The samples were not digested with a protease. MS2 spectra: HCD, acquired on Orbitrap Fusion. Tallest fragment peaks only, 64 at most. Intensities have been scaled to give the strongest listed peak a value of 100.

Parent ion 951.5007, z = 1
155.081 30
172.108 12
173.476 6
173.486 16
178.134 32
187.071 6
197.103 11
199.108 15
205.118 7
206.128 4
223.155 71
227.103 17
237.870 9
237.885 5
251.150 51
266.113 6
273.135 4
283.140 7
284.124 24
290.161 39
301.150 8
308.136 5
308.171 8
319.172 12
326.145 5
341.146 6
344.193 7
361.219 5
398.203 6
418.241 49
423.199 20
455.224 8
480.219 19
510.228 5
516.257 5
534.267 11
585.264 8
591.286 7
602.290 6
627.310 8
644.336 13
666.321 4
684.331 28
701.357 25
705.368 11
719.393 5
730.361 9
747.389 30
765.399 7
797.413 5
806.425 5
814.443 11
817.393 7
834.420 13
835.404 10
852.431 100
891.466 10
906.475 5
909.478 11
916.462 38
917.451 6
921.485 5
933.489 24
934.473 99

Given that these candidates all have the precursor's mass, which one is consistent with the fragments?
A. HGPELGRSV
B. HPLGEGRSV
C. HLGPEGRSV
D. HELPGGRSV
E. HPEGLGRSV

(C)
b and y ions with a match: 8 for A, 8 for B, 12 for C, 8 for D and 8 for E.

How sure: secure
Explained peaks:
int. GP	155.081
int. EG	187.071
int. PE-CO	199.108
y2	205.118
a2	223.155
int. PE	227.103
b2	251.150
int. GPE-H2O	266.113
int. GPE	284.124
b3	308.171
int. GPEG	341.146
y3	361.219
y4	418.241
b5-H2O	516.257
b5	534.267
b6	591.286
y6-NH3	627.310
y6	644.336
y7-NH3	684.331
y7	701.357
a7	719.393
b7-NH3	730.361
b7	747.389
y8-NH3	797.413
a8	806.425
y8	814.443
b8-NH3	817.393
b8	834.420
prec-H2O	933.489
prec-NH3	934.473